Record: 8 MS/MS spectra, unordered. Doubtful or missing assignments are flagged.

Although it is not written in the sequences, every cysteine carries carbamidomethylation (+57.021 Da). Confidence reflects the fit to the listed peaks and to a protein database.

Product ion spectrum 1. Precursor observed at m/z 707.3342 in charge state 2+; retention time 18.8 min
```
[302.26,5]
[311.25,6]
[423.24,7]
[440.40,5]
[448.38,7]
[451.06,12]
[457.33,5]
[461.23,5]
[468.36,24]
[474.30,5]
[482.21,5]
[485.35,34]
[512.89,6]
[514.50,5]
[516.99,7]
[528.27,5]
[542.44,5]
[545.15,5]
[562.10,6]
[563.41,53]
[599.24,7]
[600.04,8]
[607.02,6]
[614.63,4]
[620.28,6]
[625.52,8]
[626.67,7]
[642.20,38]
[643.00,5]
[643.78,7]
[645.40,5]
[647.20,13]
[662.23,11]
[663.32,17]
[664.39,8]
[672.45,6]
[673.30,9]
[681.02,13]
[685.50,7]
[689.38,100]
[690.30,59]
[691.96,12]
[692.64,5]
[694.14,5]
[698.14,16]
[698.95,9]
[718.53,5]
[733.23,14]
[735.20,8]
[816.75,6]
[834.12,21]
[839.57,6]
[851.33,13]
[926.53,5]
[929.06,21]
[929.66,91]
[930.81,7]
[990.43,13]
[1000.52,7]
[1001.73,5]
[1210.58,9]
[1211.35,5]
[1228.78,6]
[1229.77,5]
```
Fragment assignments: 563.41 = y5; 662.23 = y6 +V; 733.23 = y7 +A; 929.66 = y9 +PV; 1000.52 = y10 +A; 485.35 = b5; 851.33 = b9; 545.15 = y5-H2O; 468.36 = b5-NH3; 663.32 = b7-H2O; 735.20 = b8-NH3; 1210.58 = b12 or y12-H2O; 698.14 = p-H2O^2; 664.39 = b7-H2O+i; 930.81 = y9+i
Peptide call: ANNNAPVAVDEDGK
Assignment confidence: almost certain, 99%

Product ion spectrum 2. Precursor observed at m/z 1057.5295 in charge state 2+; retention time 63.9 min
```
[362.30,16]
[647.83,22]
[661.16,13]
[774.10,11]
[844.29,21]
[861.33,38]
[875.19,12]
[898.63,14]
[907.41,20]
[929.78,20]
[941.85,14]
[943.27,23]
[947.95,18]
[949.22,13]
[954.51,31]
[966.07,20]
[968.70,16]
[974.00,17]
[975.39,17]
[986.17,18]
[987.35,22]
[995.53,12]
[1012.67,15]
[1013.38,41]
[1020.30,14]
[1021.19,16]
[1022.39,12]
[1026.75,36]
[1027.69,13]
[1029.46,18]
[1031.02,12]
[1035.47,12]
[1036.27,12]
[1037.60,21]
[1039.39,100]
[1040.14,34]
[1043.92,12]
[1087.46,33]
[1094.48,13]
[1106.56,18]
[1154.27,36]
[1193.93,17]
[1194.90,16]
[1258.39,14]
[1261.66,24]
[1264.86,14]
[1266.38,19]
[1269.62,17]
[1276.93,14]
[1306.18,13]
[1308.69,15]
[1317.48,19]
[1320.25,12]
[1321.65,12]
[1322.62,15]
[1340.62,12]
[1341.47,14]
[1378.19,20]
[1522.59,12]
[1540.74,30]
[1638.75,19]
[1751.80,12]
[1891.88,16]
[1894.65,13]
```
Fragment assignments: 362.30 = y4; 1026.75 = y10; 1154.27 = y12 +GA; 1269.62 = y13 +D; 1340.62 = y14 +A; 1638.75 = y17 +VAQ; 844.29 = b8; 1087.46 = b11 +DGA; 1321.65 = b13 +SF; 1751.80 = b17; 1322.62 = y14-H2O; 1522.59 = y16-NH3; 1891.88 = b19-H2O; 1027.69 = y10+i
Peptide call: EFVVVAQADGASFSEITSAGK picked at isotope +1
Assignment confidence: more likely than not, 75%

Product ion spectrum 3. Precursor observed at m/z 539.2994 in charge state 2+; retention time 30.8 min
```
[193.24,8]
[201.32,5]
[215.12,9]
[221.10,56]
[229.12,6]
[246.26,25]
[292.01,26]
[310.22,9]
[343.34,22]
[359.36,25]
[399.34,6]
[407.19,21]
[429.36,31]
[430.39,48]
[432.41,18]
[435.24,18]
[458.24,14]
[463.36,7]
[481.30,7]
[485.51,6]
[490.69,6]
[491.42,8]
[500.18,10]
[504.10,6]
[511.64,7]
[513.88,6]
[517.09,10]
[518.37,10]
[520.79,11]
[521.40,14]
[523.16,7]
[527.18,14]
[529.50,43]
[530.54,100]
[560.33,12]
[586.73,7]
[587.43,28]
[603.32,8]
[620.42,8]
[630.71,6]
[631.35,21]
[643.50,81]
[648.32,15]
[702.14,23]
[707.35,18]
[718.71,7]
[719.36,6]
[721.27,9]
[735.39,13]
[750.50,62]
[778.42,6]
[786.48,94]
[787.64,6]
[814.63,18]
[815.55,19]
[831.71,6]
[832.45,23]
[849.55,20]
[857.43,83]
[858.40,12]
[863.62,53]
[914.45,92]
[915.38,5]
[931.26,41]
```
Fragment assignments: 246.26 = y2 +VK; 359.36 = y3 +L; 430.39 = y4 +A; 529.50 = y5 +V; 643.50 = y6 +N; 786.48 = y7 +E[Methyl]; 857.43 = y8 +A; 429.36 = y8^2; 914.45 = y9 +G; 221.10 = b2 +YG; 292.01 = b3 +A; 435.24 = b4 +E[Methyl]; 648.32 = b6 +NV; 719.36 = b7 +A; 832.45 = b8 +L; 229.12 = y2-NH3; 631.35 = b6-NH3; 815.55 = b8-NH3; 193.24 = a2; 407.19 = a4; 530.54 = p-H2O^2; 787.64 = y7+i; 858.40 = y8+i; 915.38 = y9+i
Peptide call: YGAE[Methyl]NVALVK
Assignment confidence: highly likely, 90%

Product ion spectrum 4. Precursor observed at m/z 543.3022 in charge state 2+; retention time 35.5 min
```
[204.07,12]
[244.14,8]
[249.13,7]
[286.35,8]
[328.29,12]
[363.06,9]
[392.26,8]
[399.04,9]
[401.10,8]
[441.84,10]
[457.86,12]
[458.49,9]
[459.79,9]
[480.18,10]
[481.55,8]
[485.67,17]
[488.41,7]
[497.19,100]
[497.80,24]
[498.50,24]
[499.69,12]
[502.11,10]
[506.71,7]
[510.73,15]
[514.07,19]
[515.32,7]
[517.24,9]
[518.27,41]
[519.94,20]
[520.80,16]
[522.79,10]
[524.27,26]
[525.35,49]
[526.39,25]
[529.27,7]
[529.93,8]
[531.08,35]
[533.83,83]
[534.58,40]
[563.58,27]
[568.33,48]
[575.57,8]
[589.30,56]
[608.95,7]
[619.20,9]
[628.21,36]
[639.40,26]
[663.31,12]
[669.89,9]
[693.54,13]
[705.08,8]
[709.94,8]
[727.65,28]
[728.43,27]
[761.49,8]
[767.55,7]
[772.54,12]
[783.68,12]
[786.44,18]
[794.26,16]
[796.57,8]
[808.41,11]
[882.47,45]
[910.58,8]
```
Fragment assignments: 204.07 = y2 +GK; 497.19 = y5 +PPV; 249.13 = y5^2; 568.33 = y6 +A; 639.40 = y7 +A; 786.44 = y8 +F; 458.49 = y9^2 +Q[Deamidated]; 518.27 = b5; 589.30 = b6 +A; 882.47 = b9 +PPV; 533.83 = p-H2O^2
Peptide call: GIQ[Deamidated]FAAPPVGK
Assignment confidence: highly likely, 90%

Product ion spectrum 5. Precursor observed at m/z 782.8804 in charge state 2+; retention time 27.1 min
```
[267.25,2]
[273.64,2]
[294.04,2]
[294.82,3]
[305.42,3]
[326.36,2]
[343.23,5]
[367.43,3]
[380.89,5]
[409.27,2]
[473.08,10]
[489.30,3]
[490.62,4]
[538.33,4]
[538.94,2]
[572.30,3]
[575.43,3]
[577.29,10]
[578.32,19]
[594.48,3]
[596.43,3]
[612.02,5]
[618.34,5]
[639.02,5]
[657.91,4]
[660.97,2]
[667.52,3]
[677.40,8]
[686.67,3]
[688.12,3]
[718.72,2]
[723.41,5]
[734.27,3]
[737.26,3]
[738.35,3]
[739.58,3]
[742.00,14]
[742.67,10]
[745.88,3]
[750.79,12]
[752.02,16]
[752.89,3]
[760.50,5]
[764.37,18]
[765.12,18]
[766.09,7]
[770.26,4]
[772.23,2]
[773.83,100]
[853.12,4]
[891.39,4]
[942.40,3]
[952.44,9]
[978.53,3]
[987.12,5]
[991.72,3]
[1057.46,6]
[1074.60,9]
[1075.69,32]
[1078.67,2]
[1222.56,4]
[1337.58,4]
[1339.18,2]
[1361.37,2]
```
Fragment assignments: 578.32 = y6; 677.40 = y7 +V; 978.53 = y10 +SIT; 1075.69 = y11 +P; 538.33 = y11^2; 1222.56 = y12 +M[Oxidation]; 343.23 = b3 +QVD; 760.50 = y8-H2O; 473.08 = b4-NH3; 773.83 = p-H2O^2
Peptide call: QVDM[Oxidation]PSITVGSQ[Deamidated]TGK
Assignment confidence: highly likely, 95%

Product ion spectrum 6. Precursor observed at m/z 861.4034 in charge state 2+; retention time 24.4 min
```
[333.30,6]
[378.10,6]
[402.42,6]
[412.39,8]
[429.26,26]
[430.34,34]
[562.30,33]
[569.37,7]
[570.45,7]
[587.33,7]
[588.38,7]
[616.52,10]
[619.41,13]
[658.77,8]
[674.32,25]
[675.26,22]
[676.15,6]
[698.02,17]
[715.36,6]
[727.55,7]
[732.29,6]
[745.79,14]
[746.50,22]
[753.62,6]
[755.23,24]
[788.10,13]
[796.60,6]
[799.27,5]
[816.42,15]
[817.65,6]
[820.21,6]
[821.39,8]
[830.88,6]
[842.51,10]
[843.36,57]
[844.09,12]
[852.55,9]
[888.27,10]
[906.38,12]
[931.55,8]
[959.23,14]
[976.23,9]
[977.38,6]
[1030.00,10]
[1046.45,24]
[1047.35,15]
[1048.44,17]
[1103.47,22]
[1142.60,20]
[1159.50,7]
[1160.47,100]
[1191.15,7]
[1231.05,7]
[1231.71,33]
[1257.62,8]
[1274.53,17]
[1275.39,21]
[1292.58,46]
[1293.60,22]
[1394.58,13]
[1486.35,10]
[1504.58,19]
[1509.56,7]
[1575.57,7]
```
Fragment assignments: 429.26 = y4; 587.33 = y6 +GT; 674.32 = y7 +S; 816.42 = y9 +AA; 931.55 = y10 +D; 1046.45 = y11 +N[Deamidated]; 1103.47 = y12 +G; 1160.47 = y13 +G; 1231.71 = y14 +A; 616.52 = y14^2; 1394.58 = y15 +Y; 698.02 = y15^2; 1509.56 = y16 +D; 755.23 = y16^2; 562.30 = b5; 619.41 = b6 +G; 906.38 = b9 +GN[Deamidated]D; 977.38 = b10 +A; 1048.44 = b11 +A; 1293.60 = b14 +SGT; 1504.58 = b16 +PN; 1575.57 = b17 +A; 569.37 = y6-H2O; 1142.60 = y13-H2O; 746.50 = y16-H2O^2; 852.55 = p-H2O^2; 1047.35 = y11+i
Peptide call: IVDYAGGN[Deamidated]DAASGTPNAK
Assignment confidence: almost certain, 98%

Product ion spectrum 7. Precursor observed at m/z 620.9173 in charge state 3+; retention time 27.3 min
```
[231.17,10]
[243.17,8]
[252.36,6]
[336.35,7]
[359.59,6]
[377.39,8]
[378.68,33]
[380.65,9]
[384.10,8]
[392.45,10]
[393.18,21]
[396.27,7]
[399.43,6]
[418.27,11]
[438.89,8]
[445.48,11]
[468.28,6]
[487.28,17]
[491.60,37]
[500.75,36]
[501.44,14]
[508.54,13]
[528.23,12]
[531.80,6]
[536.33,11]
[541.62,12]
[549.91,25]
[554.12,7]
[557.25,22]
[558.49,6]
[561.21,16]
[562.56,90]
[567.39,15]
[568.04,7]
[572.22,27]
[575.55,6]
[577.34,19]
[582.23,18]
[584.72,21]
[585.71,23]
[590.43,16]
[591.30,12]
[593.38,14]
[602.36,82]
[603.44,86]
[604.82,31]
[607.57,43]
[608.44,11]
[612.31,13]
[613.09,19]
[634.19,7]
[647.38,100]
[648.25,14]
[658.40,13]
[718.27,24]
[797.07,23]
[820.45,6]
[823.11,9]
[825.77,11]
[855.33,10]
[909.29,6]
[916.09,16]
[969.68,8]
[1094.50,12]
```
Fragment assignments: 590.43 = y5; 647.38 = y6 +G; 718.27 = y7 +A; 468.28 = y9^2 +GC; 487.28 = b4; 634.19 = b5 +F; 399.43 = b6^2 +Y; 607.57 = b10^2; 909.29 = b7-NH3; 572.22 = b9^2 or y5-H2O; 648.25 = y6+i
Peptide call: TPCQFYQ[Deamidated]GCAGGCEPK
Assignment confidence: highly likely, 90%

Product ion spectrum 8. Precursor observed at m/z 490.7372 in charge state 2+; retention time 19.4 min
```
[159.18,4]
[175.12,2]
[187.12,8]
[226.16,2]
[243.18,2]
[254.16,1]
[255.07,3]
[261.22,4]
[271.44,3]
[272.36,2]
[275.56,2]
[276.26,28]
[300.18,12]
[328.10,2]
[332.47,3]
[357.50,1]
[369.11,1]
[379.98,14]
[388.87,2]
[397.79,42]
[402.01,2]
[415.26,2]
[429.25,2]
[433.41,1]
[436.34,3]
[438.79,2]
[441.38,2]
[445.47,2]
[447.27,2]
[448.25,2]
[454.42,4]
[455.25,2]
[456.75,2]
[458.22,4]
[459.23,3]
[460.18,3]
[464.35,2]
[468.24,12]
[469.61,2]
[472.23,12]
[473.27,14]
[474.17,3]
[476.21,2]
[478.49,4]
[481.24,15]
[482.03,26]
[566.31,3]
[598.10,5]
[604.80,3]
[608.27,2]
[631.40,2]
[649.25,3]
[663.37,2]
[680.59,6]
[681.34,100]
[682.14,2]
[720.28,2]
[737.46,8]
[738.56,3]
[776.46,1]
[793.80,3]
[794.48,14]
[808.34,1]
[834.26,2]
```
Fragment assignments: 261.22 = y2 +NK; 566.31 = y5 +AYA; 681.34 = y6 +N[Deamidated]; 794.48 = y7 +I; 397.79 = y7^2; 187.12 = b2 +DA; 300.18 = b3 +I; 649.25 = b6 +N[Deamidated]AY; 720.28 = b7 +A; 834.26 = b8 +N; 243.18 = y2-H2O; 663.37 = y6-H2O; 468.24 = b5-H2O; 159.18 = a2; 458.22 = a5; 482.03 = p-H2O^2; 682.14 = y6+i
Peptide call: DAIN[Deamidated]AYANK
Assignment confidence: almost certain, 99%

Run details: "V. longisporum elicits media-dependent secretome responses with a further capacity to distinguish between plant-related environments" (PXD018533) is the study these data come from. The sample analysed here came from Verticillium longisporum. The study compares the secreted proteins (exoproteome) of the vascular plant pathogen Verticillium longisporum grown in different media, including non-plant media, pectin-rich simulated xylem medium and xylem sap extracted from Brassica napus. Pre-grown mycelium was shifted into each medium for four days, and supernatant proteins were analysed by gel-based label-free LC-MS/MS. Recorded for this sample: strain: Vl43; material: culture supernatant (exoproteome); medium: simulated xylem medium; time: 4 days in test medium after 4 days pre-culture. Digestion of the proteins employed trypsin. MS instrument: LTQ Orbitrap Velos | fragmentation: CID. Expect fragment mass errors of up to 0.5 m/z.